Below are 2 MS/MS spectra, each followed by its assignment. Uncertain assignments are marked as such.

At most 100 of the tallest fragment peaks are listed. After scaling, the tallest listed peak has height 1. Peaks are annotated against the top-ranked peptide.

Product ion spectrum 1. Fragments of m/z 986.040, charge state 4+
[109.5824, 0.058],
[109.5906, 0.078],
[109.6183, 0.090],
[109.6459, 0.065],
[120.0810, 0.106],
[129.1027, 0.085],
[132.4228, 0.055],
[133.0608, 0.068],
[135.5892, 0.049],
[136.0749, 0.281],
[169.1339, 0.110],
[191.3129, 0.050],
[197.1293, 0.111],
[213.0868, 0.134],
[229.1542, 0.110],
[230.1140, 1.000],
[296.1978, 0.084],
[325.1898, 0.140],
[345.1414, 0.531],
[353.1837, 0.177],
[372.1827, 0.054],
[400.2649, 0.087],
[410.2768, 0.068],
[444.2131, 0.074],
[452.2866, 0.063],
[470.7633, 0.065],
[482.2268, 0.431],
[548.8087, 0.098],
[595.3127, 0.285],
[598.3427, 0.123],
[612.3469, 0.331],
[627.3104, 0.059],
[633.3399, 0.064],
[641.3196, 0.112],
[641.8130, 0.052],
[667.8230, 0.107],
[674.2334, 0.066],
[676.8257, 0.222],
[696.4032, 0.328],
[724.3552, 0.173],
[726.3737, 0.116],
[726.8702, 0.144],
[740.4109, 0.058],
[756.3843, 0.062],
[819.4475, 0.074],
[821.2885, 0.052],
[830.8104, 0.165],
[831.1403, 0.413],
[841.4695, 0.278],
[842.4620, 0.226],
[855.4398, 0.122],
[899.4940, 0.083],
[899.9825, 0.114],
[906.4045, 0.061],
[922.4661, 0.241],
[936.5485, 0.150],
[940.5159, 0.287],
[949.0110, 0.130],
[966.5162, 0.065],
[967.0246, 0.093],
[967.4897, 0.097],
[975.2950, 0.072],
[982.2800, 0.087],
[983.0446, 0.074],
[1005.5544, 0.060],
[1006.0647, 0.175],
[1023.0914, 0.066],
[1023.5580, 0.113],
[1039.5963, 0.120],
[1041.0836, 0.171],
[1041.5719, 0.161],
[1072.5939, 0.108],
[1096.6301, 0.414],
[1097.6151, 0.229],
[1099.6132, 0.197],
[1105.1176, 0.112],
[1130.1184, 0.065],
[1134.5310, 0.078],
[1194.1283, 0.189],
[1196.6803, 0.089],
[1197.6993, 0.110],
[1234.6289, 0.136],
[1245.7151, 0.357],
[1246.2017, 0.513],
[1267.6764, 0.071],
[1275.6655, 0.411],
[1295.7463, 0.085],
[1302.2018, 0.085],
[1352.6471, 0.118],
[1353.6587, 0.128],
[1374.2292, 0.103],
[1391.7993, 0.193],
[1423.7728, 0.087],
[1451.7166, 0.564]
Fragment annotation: 400.26 y3, 612.35 y5, 740.41 y6, 940.52 y8, 470.76 y8^2, 1039.60 y9, 548.81 y10^2, 598.34 y11^2, 1391.80 y13, 696.40 y13^2, 1130.12 b21^2, 1194.13 b23^2, 1275.67 b24^2, 129.10 y1-H2O, 595.31 y5-NH3, 482.23 b8-NH3^2, 296.20 int(PVV), 410.28 int(PALK), 452.29 int(PVVGV), 627.31 int(PDFAVP), 120.08 imm(F), 136.07 imm(Y)
Possible sequences: {"[Acetyl]-M[Oxidation]RVVFMGTPDFAVPALKALVGAGYPVVGVVTQPDRPK": "45%", "[Acetyl]-MRVVFM[Oxidation]GTPDFAVPALKALVGAGYPVVGVVTQPDRPK": "40%"}
Too few site-determining ions to place the modification firmly.

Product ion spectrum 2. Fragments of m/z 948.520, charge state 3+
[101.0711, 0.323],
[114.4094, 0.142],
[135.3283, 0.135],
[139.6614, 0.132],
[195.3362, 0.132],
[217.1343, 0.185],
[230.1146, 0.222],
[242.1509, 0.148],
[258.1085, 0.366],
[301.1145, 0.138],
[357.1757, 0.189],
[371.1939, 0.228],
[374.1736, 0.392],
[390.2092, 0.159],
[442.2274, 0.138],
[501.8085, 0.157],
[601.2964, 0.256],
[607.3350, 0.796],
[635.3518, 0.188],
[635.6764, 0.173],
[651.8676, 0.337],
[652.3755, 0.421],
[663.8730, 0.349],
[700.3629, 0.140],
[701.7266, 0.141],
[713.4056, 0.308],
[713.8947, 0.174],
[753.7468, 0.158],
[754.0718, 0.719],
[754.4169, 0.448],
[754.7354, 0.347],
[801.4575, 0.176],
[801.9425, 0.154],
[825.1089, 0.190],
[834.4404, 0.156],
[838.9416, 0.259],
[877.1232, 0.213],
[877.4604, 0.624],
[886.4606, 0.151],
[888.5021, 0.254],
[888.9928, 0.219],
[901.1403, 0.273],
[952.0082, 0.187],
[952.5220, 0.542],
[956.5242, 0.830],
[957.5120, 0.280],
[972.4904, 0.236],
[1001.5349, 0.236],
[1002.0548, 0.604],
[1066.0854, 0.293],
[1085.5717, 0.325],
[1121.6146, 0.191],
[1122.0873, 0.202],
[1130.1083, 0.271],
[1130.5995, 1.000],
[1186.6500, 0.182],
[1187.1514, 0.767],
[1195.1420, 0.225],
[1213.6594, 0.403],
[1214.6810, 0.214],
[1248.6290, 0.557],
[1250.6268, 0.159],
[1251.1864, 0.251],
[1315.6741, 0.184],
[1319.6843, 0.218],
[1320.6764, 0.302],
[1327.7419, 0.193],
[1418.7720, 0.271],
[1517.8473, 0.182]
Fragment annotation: 390.21 y4, 956.52 y9, 1085.57 y10, 1248.63 y11, 1319.68 y12, 1213.66 b13, 607.34 b13^2, 663.87 b14^2, 713.41 b15^2, 754.42 b8-H2O, 242.15 int(LAG), 371.19 int(ELAG), 1320.68 y12 isotope
Possible sequences: {"RSLAGLSSAELAGLVVAYEPVWAIGTGR": "90%"}

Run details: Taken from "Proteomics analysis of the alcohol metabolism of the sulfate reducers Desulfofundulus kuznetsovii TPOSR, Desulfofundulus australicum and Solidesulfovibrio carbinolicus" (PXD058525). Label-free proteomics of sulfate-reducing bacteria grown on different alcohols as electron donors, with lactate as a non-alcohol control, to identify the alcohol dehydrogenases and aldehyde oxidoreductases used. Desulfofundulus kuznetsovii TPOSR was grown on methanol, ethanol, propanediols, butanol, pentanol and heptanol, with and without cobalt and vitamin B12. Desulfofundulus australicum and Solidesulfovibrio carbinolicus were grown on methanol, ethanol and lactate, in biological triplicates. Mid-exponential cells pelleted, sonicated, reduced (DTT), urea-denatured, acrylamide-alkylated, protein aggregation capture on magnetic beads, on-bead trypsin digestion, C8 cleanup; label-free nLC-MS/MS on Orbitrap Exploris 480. Recorded for this sample: organism: Desulfofundulus kuznetsovii; strain: TPOSR; material: cells; genotype: wild type; treatment: electron donor: butanol; dose: 5 mM; medium: sulfate basal medium with cobalt and vitamin B12; time: mid-exponential phase; setting: 55 °C. The proteins had been digested by trypsin. Fragmentation by HCD; spectra measured on Orbitrap Exploris 480.